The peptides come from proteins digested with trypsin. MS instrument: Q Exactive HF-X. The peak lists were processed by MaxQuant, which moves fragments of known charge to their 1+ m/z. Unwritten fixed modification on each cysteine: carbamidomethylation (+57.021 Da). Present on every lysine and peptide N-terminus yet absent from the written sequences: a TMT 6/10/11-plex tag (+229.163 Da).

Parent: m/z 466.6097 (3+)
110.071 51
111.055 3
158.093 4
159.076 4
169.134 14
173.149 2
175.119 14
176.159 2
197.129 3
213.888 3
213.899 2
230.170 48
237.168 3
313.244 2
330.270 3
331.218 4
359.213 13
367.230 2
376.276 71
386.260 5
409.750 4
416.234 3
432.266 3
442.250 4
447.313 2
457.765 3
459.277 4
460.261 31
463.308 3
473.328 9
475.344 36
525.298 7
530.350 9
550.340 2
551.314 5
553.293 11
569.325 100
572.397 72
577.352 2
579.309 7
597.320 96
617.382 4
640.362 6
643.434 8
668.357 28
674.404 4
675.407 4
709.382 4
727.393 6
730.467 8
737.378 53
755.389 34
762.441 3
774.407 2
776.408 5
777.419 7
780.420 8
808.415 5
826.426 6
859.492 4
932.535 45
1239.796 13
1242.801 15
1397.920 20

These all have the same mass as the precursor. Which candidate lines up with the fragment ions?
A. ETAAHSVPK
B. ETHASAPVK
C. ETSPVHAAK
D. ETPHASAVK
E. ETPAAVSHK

Option B, ETHASAPVK. Matches among the b and y ions: 7 for A, 11 for B, 4 for C, 4 for D and 3 for E.

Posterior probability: 0.99
Marked peaks:
| m/z | ion |
|---|---|
| 376.276 | y1 |
| 475.344 | y2 |
| 572.397 | y3 |
| 643.434 | y4 |
| 730.467 | y5 |
| 359.213 | b1 |
| 460.261 | b2 |
| 597.320 | b3 |
| 668.357 | b4 |
| 755.389 | b5 |
| 826.426 | b6 |
| 442.250 | b2-H2O |
| 579.309 | b3-H2O |
| 737.378 | b5-H2O |
| 808.415 | b6-H2O |
| 331.218 | a1 |
| 432.266 | a2 |
| 569.325 | a3 |
| 640.362 | a4 |
| 727.393 | a5 |
| 159.076 | int AS |
| 169.134 | int PV-CO |
| 197.129 | int PV |
| 110.071 | immonium H |
| 230.170 | cleaved tag |